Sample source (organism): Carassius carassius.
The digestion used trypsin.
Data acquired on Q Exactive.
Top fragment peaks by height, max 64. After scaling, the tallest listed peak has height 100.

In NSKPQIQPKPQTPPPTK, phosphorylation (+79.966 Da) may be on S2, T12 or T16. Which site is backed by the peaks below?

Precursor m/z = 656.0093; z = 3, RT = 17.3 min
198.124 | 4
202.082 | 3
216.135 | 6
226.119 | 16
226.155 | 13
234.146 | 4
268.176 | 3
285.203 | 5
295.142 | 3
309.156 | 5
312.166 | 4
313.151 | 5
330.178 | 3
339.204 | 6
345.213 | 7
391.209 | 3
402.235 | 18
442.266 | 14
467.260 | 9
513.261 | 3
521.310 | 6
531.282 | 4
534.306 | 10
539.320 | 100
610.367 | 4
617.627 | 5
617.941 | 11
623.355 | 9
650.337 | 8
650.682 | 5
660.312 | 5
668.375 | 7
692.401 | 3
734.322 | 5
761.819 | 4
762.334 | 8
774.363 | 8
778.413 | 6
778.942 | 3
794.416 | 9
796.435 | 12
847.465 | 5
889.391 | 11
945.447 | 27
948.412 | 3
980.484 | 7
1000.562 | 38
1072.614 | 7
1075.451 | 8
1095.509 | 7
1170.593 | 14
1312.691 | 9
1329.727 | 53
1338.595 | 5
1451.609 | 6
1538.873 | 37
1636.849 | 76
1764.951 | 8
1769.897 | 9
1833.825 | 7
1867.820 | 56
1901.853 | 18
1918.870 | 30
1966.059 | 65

Placement on T12 fits y3 at 345.213, y4 at 442.266 and y5 at 539.320; placement on T16 does not. The signal assigned to y8 at 945.447, y10 at 1170.593 and y14 at 1636.849 is compatible with T12 and not with S2. Site = T12; peptide = NSKPQIQPKPQT[Phospho]PPPTK.

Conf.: confident, 99%
Identified fragments: 198.124 int(PQ-CO); 202.082 b2; 216.135 int(SK); 226.119 int(PQ); 226.155 int(KP); 312.166 b3-H2O; 313.151 b3-NH3; 330.178 b3; 339.204 int(PQI); 345.213 y3; 442.266 y4; 467.260 int(PQIQ); 521.310 y5-H2O; 539.320 y5; 623.355 parent-H3PO4+++; 650.337 parent-NH3+++; 668.375 b6; 796.435 b7; 847.465 y8-H3PO4; 945.447 y8; 1072.614 y10-H3PO4; 1170.593 y10; 1329.727 b12-H3PO4; 1538.873 y14-H3PO4; 1636.849 y14; 1764.951 y15